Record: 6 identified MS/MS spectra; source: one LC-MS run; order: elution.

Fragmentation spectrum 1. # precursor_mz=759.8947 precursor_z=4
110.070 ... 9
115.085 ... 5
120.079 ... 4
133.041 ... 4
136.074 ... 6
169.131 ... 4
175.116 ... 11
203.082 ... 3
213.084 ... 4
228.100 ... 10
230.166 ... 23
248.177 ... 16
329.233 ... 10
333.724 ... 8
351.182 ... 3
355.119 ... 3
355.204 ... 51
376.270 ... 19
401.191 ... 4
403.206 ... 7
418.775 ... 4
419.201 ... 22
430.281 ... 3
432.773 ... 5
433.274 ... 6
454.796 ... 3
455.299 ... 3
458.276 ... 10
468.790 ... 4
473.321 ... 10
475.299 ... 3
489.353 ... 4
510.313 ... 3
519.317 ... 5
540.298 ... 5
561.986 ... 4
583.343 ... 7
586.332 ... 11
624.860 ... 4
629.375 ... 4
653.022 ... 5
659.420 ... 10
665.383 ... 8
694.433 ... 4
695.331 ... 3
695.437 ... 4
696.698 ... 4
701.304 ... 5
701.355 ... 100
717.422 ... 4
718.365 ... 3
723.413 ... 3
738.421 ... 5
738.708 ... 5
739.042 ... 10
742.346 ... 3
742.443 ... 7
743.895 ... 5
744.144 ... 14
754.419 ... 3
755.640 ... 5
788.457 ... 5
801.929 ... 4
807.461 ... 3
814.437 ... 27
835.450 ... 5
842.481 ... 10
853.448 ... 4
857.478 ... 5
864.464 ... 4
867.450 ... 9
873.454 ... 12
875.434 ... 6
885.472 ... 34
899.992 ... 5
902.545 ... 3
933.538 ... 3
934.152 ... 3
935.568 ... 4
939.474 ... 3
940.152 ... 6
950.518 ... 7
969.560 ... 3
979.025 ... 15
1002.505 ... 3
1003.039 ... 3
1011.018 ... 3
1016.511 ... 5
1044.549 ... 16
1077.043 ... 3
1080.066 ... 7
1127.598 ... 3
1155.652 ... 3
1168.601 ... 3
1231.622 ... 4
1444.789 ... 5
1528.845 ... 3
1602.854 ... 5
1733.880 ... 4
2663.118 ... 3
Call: [TMT6plex]-VEQDLAMGTDAEGEK[TMT6plex]IK[TMT6plex]DPM[Oxidation]R, 90%
Monoisotopic mass: 3035.5876 Da
Intensity explained: 48%
Residues whose order the peaks leave open: G8-D18, P19-M20
Fragment matches: y1 175.116, whole tag 230.166, b1 329.233, y3-CH4SO 355.204, y3-H2O 401.191, y3 419.201, a2 430.281, b2 458.276, b3 586.332, b4 701.355, p-CH4SO(4+) 743.895, p-CH4SO(4+) iso1 744.144, p-NH3(4+) 755.640, b5 814.437, a6 857.478, b18(3+) 873.454, b6 885.472, y14-CH4SO(2+) 979.025, y14-NH3(2+) 1002.505, y14(2+) 1011.018, b7 1016.511, y17(2+) 1168.601

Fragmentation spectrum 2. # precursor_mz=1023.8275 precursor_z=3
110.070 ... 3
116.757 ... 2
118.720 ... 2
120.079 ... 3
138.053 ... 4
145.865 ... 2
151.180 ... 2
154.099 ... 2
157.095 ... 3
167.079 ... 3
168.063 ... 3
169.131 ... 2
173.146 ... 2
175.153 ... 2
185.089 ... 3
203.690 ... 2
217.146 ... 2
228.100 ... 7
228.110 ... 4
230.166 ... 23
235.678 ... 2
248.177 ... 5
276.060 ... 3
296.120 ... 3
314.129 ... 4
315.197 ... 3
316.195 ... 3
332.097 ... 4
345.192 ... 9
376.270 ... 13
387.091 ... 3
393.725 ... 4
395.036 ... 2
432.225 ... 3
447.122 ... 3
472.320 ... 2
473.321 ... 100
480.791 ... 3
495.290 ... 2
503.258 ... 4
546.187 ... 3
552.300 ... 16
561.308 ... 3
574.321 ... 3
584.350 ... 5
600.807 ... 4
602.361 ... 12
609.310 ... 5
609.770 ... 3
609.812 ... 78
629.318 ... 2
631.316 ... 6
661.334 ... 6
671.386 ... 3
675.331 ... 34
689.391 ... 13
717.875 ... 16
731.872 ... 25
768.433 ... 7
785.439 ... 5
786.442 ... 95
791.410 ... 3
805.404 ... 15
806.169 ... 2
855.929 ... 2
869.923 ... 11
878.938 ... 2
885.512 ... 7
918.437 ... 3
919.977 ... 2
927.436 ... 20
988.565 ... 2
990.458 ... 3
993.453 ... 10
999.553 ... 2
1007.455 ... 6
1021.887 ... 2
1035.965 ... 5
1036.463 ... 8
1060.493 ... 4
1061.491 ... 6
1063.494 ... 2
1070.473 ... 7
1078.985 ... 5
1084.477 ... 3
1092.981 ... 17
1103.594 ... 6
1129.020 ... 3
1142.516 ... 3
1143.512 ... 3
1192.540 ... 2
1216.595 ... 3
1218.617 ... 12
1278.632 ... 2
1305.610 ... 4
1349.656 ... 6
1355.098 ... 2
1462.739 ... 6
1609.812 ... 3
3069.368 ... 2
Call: [TMT6plex]-DSAQK[TMT6plex]DDMIFEDC[Carbamidomethyl]GNVPSEPK[TMT6plex], 99%
Monoisotopic mass: 3068.5039 Da
Intensity explained: 78%
Residues whose order the peaks leave open: none
Fragment matches: Imm-F 120.079, PS-CO internal 157.095, PS-H2O internal 167.079, PS internal 185.089, whole tag 230.166, DC[Carbamidomethyl] internal 276.060, PSE-H2O internal 296.120, PSE internal 314.129, C[Carbamidomethyl]GN internal 332.097, b1 345.192, y1 376.270, y5(2+) 393.725, b2 432.225, DC[Carbamidomethyl]GN internal 447.122, y2 473.321, b3 503.258, b6(2+) 552.300, y3-H2O 584.350, b7-H2O(2+) 600.807, y3 602.361, b7(2+) 609.812, b4 631.316, y4-H2O 671.386, b8(2+) 675.331, y4 689.391, b9(2+) 731.872, y5-H2O 768.433, y5 786.442, b10(2+) 805.404, b11(2+) 869.923, y6 885.512, b12-H2O(2+) 918.437, b12(2+) 927.436, b5 988.565, y7 999.553, b13(2+) 1007.455, b14(2+) 1035.965, b14(2+) iso1 1036.463, b15-NH3(2+) 1084.477, b15(2+) 1092.981, b6 1103.594, b16(2+) 1142.516, y9 1216.595, b7 1218.617, b8 1349.656, b9 1462.739, b10 1609.812

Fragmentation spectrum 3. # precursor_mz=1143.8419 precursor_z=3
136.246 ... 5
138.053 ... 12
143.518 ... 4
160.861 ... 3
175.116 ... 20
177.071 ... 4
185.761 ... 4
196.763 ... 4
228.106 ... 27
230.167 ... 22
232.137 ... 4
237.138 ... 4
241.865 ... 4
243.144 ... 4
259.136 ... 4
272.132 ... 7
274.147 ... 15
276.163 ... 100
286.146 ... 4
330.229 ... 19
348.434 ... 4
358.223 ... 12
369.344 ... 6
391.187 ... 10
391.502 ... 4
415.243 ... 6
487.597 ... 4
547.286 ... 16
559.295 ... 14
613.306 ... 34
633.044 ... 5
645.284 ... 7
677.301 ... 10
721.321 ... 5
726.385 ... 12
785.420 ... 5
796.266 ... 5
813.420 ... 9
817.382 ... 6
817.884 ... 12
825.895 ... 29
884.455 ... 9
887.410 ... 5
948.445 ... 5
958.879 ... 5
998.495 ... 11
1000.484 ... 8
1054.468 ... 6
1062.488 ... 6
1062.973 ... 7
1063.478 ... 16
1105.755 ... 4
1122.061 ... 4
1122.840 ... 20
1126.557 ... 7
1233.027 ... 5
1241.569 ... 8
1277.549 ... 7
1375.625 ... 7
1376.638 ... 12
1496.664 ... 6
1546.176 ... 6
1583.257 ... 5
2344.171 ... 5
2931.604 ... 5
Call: [TMT6plex]-QGM[Oxidation]DLSANQDEETDQETFQLEIDRDTR, 90%
Monoisotopic mass: 3428.5477 Da
Intensity explained: 65%
Residues whose order the peaks leave open: M3-D4, L5-A7, Q9-D10, E11-D14, Q15-D23
Fragment matches: y1 175.116, whole tag 230.167, y2-NH3 259.136, DR internal 272.132, y4(2+) 274.147, y2 276.163, a1 330.229, b1 358.223, y3 391.187, b2 415.243, y4 547.286, b4-CH4SO 613.306, y5-NH3 645.284, b4 677.301, b5-CH4SO 726.385, b6-CH4SO 813.420, y13-NH3(2+) 817.382, y13(2+) 825.895, b7-CH4SO 884.455, y7-NH3 887.410, b7 948.445, b8-CH4SO 998.495, y8-NH3 1000.484, y17-NH3(2+) 1054.468, b8 1062.488, y17(2+) 1062.973, y17(2+) iso1 1063.478, b9-CH4SO 1126.557, y20-NH3(2+) 1233.027, b10-CH4SO 1241.569

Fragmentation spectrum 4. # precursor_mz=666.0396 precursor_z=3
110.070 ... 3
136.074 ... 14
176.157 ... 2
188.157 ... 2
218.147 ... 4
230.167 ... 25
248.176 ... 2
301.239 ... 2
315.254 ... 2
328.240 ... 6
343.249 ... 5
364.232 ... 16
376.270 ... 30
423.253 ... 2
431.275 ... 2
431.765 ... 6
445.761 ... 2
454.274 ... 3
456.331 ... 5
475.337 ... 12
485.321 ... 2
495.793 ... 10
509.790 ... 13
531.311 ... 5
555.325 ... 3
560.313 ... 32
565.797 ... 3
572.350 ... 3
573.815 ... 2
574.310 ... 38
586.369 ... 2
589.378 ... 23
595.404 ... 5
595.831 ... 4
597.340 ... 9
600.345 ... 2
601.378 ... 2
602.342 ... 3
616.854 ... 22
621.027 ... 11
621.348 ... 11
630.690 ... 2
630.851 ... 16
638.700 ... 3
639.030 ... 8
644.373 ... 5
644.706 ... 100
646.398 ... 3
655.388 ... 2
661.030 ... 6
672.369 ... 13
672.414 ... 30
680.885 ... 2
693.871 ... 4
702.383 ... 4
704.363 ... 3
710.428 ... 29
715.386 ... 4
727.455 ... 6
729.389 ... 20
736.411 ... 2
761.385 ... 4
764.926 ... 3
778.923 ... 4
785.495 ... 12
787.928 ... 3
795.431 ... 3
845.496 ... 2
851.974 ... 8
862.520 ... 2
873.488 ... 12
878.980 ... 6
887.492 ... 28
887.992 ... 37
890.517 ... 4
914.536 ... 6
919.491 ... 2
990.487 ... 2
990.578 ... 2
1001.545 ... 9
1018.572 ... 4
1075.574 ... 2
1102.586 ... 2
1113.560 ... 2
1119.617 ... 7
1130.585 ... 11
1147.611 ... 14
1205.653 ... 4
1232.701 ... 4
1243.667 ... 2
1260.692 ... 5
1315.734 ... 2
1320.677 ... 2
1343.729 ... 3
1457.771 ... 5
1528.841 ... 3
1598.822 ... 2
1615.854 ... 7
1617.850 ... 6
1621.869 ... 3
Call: [TMT6plex]-LLRDYQELM[Oxidation]NVK[TMT6plex], 99%
Monoisotopic mass: 1995.1229 Da
Intensity explained: 58%
Residues whose order the peaks leave open: R3-D4
Fragment matches: Imm-Y 136.074, whole tag 230.167, a1 315.254, b1 343.249, b4(2+) 364.232, y1 376.270, b5(2+) 445.761, b2 456.331, y2 475.337, b6(2+) 509.790, b7-NH3(2+) 565.797, y3-NH3 572.350, b7(2+) 574.310, y3 589.378, b3-NH3 595.404, b8(2+) 630.851, p-CH4SO(3+) 644.706, y4-CH4SO 672.414, b9(2+) 704.363, b4-NH3 710.428, b4 727.455, y4 736.411, b10(2+) 761.385, y5-CH4SO 785.495, a5 862.520, b5-NH3 873.488, b5 890.517, y6-CH4SO 914.536, a6 990.578, b6-NH3 1001.545, b6 1018.572, a7 1119.617, b7-NH3 1130.585, b7 1147.611, y8-CH4SO 1205.653, a8 1232.701, b8-NH3 1243.667, b8 1260.692, y9-CH4SO 1320.677, b9-CH4SO 1343.729, b10-CH4SO 1457.771

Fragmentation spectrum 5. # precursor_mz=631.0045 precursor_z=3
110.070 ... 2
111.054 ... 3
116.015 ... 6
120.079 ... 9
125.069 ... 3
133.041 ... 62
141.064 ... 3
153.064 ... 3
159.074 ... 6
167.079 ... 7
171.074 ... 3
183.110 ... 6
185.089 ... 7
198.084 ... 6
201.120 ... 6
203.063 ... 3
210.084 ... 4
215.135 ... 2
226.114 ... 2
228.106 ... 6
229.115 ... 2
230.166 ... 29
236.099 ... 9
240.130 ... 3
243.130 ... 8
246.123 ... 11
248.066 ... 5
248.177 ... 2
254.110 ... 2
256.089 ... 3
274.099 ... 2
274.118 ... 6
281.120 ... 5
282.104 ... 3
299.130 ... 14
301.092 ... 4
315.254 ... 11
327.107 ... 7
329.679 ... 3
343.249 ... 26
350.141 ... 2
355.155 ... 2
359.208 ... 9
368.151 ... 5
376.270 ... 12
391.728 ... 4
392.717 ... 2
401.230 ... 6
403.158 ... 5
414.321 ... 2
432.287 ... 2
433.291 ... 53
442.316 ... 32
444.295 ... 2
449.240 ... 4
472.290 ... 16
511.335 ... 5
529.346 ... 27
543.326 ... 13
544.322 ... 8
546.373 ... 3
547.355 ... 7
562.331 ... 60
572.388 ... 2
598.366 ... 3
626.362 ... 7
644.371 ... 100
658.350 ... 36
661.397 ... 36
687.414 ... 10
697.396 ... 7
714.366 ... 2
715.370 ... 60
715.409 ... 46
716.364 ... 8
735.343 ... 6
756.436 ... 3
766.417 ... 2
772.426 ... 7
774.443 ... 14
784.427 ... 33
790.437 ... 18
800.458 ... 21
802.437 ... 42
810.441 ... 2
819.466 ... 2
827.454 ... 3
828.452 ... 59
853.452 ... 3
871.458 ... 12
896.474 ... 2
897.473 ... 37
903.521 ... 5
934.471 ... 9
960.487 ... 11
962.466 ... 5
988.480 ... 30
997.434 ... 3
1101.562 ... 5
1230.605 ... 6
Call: [TMT6plex]-EIADGLC[Carbamidomethyl]LEVEGK[TMT6plex], 99%
Monoisotopic mass: 1890.0174 Da
Intensity explained: 56%
Residues whose order the peaks leave open: none
Fragment matches: Imm-C(cam) 133.041, EV-CO internal 201.120, LE-CO internal 215.135, EV internal 229.115, whole tag 230.166, LE internal 243.130, LC[Carbamidomethyl]-CO internal 246.123, LC[Carbamidomethyl] internal 274.118, b1 359.208, y1 376.270, C[Carbamidomethyl]LE internal 403.158, y2 433.291, a2 444.295, b2 472.290, b3 543.326, y3-H2O 544.322, y3 562.331, y4-NH3 644.371, b4 658.350, y4 661.397, b5 715.370, y5-H2O 772.426, y5 790.437, a6 800.458, b6-H2O 810.441, b6 828.452, y6 903.521, a7 960.487, b7 988.480, b8 1101.562, b9 1230.605

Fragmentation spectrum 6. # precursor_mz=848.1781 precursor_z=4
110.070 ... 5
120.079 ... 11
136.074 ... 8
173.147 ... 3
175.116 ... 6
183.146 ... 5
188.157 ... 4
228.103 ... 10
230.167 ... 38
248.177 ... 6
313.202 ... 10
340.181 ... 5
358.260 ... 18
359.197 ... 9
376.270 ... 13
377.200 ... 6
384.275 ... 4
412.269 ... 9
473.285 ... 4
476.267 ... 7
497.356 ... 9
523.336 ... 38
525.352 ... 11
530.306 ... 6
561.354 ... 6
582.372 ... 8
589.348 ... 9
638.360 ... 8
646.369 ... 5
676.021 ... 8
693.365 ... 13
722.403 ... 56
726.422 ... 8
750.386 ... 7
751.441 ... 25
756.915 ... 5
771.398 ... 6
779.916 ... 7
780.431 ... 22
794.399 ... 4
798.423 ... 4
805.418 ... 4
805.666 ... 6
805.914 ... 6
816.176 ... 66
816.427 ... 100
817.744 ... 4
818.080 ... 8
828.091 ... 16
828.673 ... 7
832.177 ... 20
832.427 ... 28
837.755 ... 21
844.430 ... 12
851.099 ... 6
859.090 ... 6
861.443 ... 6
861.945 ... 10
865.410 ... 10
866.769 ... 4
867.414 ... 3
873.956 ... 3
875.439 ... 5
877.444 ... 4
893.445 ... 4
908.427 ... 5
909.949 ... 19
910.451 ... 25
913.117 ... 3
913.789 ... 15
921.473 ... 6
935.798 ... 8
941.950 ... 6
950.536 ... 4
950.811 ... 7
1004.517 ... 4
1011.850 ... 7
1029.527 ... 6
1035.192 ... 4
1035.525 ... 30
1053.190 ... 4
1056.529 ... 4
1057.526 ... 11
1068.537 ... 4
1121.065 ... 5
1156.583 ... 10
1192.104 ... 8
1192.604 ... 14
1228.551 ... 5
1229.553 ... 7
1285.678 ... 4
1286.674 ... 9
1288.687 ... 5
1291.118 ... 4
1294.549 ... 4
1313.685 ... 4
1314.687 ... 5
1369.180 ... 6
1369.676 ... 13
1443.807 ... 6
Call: [TMT6plex]-M[Oxidation]VIGM[Oxidation]DVAASEFYRDGK[TMT6plex]YDLDFK[TMT6plex], 99%
Monoisotopic mass: 3388.7292 Da
Intensity explained: 41%
Residues whose order the peaks leave open: M5-D6, S10-R14, G16-K17, Y18-D19
Fragment matches: Imm-F 120.079, Imm-Y 136.074, whole tag 230.167, y1-H2O 358.260, y1 376.270, b1 377.200, b2-CH4SO 412.269, b2 476.267, y2 523.336, b3-CH4SO 525.352, DGK[TMT6plex] internal 530.306, a3 561.354, b4-CH4SO 582.372, b3 589.348, y3 638.360, b4 646.369, DGK[TMT6plex]Y internal 693.365, y8(2+) 722.403, y4 751.441, y15(3+) 771.398, y9(2+) 779.916, y17(3+) 828.091, p-CH4SO(4+) 832.177, p-CH4SO(4+) iso1 832.427, b6-CH4SO 844.430, b6 908.427, y12-NH3(2+) 1004.517, y6 1029.527, y13-H2O(2+) 1068.537, y14(2+) 1121.065, y15(2+) 1156.583, y16(2+) 1192.104, y16(2+) iso1 1192.604, y8 1443.807

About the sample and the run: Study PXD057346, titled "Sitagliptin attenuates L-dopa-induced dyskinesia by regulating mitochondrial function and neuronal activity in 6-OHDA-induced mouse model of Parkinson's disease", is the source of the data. Taxon: Mus musculus. The sample: run type: fraction series; material: striatum; mixed conditions: vehicle + L-dopa and sitagliptin + L-dopa; fraction: fraction 11. Enzyme: trypsin. The instrument was Orbitrap Exploris 240, and the fragmentation method was HCD.